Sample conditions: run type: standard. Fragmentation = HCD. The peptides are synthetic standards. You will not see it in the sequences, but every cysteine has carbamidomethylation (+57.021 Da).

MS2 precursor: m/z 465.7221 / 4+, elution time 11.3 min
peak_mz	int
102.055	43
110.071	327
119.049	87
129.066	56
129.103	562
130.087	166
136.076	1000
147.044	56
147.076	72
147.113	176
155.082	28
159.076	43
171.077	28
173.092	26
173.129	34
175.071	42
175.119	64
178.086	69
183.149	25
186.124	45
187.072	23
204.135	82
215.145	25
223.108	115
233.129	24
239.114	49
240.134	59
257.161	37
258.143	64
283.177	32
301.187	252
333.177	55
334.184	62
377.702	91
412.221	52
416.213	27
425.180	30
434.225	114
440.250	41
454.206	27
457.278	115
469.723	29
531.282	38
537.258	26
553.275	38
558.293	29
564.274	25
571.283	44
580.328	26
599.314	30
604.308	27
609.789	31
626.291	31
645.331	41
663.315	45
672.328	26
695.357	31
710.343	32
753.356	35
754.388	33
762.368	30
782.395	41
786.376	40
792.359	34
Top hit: YSSSIRNHENTHTGEK (prob. 90%)
PTMs: none | Elemental formula: C76H118N26O29 | Calculated mass: 1858.8558 Da | Explained intensity: 62% | Bonds covered: 7 of 15 | Residues the ladder does not order: Y1-S2, S3-E9, G14-E15
Fragment assignments: 136.08 imm. Y | 129.10 y1-H2O | 110.07 imm. H | 147.11 y1 | 130.09 y1-NH3 | 223.11 a2 | 434.23 y4 | 147.08 internal SS-CO | 258.14 y2-H2O | 333.18 y3 | 239.11 internal TH | 571.28 y5 | 159.08 internal TG | 102.06 imm. E | 175.07 internal SS | 786.38 y7 | 553.28 y5-H2O | 753.36 y13-NH3++ | 425.18 internal HTGE | 416.21 y4-H2O | 454.21 internal NTHT | 672.33 y6 | 537.26 y14+++ | 187.07 internal GE